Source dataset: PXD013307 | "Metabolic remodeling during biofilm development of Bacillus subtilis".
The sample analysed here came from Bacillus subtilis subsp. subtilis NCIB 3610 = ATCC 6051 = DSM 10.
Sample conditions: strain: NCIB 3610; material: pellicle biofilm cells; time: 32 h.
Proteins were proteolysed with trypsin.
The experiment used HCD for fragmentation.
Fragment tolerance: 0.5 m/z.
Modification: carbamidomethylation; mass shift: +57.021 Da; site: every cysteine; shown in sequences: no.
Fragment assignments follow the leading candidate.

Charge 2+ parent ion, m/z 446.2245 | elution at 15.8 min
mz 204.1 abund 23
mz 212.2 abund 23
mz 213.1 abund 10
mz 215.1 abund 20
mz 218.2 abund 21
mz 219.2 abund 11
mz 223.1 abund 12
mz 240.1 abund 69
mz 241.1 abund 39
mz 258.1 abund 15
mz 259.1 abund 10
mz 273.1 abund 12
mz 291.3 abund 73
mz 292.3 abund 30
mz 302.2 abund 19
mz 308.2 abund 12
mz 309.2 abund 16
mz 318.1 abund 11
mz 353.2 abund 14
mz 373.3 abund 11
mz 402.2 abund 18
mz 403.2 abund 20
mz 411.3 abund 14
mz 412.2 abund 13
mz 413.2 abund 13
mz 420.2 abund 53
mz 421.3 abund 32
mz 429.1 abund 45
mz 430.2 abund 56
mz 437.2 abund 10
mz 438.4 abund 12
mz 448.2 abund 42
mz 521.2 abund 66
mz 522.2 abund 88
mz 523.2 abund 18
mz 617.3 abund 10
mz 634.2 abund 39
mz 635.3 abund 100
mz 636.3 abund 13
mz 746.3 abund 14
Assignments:
* 204.1 = y2 +GK
* 291.3 = y3 +S
* 420.2 = y4 +E
* 521.2 = y5 +T
* 634.2 = y6 +L
* 258.1 = b2 +EQ
* 273.1 = y3-H2O
* 402.2 = y4-H2O
* 403.2 = y4-NH3
* 617.3 = y6-NH3
* 240.1 = b2-H2O
* 353.2 = b3-H2O
* 437.2 = precursor-H2O++
Possible sequences: {"EQLTESGK": "99%"}
Modified residues: none | Intensity explained: 38% | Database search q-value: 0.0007 | Protein: RNA polymerase sigma factor SigA (sigA, P06224) | Residues: 18-25 | Taxon: Bacillus subtilis | Precursor neutral mass: 890.434 Da | Order not fixed by the main ion series: E1-Q2, G7-K8